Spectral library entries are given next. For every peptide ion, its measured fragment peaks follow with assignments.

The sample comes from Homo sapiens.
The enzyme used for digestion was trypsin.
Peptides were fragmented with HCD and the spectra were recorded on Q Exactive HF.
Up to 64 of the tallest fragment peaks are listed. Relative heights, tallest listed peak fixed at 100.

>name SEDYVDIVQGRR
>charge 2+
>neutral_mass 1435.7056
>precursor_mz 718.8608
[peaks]
110.0718: 5.1
112.0874: 9.4 (imm. R-NH3)
129.1026: 21.2
131.0817: 8.2
136.0762: 8.2 (imm. Y)
140.1074: 69.9
157.1340: 7.6
169.0975: 6.8
175.1193: 52.9 (y1)
179.7069: 5.7
189.0869: 11.4 (a2)
216.6514: 11.2
217.0819: 13.2 (b2)
251.1031: 6.9 (int DY-CO)
279.0983: 6.1 (int DY)
282.1823: 7.2
299.1722: 6.8
303.2393: 14.5
332.1087: 39.0 (b3)
364.7308: 100.0 (y6²⁺)
371.2161: 5.4 (y3-NH3)
378.1668: 5.5 (int DYV)
422.2443: 8.2 (y7²⁺)
467.1772: 14.9 (a4)
495.1728: 12.7 (b4)
499.2763: 11.7 (y4-NH3)
516.2995: 7.5 (y4)
544.3534: 5.1
553.3096: 94.1 (y9²⁺)
580.8151: 7.4
594.2373: 5.5 (b5)
598.3412: 16.5 (y5-NH3)
609.2984: 5.3
610.8251: 30.5 (y10²⁺)
611.3143: 14.4
615.3687: 7.4 (y5)
654.3944: 28.8
700.4212: 12.5
709.2643: 6.4 (b6)
709.8491: 13.4 (precursor-H2O²⁺)
710.3624: 27.3
711.4241: 9.7 (y6-NH3)
725.4414: 5.9
728.4522: 17.4 (y6)
749.9543: 5.5
750.4570: 6.8
785.4749: 16.9
787.4783: 5.3
826.4570: 31.1 (y7-NH3)
843.4807: 10.0 (y7)
849.8488: 8.9
850.1813: 10.0
850.5195: 7.5
877.5484: 5.1
878.0364: 11.8
925.5311: 15.1 (y8-NH3)
1009.4896: 6.3
1063.5612: 5.1
1133.6959: 5.0
1203.6249: 6.7
1220.6230: 6.1
1228.6611: 6.2
1262.6071: 10.4 (b11)
1280.6042: 12.7
Reliability: 99%